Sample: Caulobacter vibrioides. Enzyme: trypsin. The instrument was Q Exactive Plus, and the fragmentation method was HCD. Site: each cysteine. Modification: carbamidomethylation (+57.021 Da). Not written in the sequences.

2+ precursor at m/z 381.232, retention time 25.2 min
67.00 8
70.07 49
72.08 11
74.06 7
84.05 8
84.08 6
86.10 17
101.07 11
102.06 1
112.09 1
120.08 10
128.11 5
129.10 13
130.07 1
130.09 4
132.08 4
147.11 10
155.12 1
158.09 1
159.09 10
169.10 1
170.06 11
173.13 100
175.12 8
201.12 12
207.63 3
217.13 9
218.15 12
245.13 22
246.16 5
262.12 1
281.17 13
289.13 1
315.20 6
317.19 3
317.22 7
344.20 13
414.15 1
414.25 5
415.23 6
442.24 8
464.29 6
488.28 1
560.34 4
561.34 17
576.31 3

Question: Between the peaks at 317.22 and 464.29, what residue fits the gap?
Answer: The match is phenylalanine (F): gap 147.07, residue mass 147.07.

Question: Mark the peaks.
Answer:
y1+	147.11
y2+	218.15
y3+	317.22
y4+	464.29
y5+	561.34
y5++	281.17
b2+	201.12
y1-H2O+	129.10
y1-NH3+	130.09
a1+	74.06
a2+	173.13
internal PF-CO	217.13
internal PF	245.13
internal VPF	344.20
internal PFVA	415.23
Imm-P	70.07
Imm-V	72.08
Imm-K-NH3	84.08
Imm-F	120.08

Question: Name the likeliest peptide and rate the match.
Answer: TVPFVAK
Conf.: 0.99
Runners-up: nothing close

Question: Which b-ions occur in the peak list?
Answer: b2.

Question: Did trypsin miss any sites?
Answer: No missed sites.